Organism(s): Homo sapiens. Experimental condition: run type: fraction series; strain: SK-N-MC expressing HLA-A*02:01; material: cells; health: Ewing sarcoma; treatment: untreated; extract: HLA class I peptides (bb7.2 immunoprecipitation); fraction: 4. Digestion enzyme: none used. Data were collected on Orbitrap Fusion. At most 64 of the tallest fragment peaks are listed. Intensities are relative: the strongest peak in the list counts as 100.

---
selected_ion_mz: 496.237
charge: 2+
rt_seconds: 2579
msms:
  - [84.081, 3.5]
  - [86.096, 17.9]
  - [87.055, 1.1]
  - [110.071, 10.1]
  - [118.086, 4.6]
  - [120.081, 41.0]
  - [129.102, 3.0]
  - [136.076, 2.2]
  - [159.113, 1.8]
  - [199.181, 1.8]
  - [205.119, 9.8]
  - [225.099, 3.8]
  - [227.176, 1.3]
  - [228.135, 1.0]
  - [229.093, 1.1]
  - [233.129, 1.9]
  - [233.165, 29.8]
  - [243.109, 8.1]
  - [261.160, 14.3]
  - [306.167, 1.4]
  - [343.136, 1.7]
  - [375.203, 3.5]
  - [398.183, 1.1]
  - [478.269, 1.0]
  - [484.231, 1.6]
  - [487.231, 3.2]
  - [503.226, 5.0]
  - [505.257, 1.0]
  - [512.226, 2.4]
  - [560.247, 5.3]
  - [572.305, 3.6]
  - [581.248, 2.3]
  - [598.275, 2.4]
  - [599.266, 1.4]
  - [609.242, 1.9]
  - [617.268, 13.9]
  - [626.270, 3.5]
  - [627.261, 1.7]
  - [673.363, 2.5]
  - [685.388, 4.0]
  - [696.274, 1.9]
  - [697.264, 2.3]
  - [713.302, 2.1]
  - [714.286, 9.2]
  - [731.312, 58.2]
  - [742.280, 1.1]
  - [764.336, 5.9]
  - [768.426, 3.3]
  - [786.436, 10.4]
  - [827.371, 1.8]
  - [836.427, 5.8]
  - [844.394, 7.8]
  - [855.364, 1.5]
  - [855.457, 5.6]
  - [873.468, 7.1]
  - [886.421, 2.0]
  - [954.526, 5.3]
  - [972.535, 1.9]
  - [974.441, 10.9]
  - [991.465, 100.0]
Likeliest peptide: FLNGGPYHS
Probability correct: 0.99
Calculated monoisotopic mass: 990.4559 Da | Explained intensity: 74% | Cleavages seen: 7 of 8 | Protein: WW domain-containing transcription regulator protein 1 (WWTR1, Q9GZV5) | Residues: 299-307 | Protein's organism: Homo sapiens | Residues the ladder does not order: P6-Y7
Fragment annotation: 243.109 -> y2, 503.226 -> y4, 560.247 -> y5, 617.268 -> y6, 731.312 -> y7, 844.394 -> y8, 261.160 -> b2, 375.203 -> b3, 886.421 -> b8, 225.099 -> y2-H2O, 713.302 -> y7-H2O, 714.286 -> y7-NH3, 827.371 -> y8-NH3, 233.165 -> a2, 487.231 -> precursor-H2O²⁺, 991.465 -> precursor, 228.135 -> internal-LN, 229.093 -> internal-NGG, 398.183 -> internal-PYH, 86.096 -> imm L/I, 87.055 -> imm N, 110.071 -> imm H, 120.081 -> imm F, 136.076 -> imm Y
Likely also present: KTVQDLTSV (2+), giving 118.086 -> y1, 205.119 -> y2, 306.167 -> y3, 572.305 -> b5, 685.388 -> b6, 786.436 -> b7, 873.468 -> b8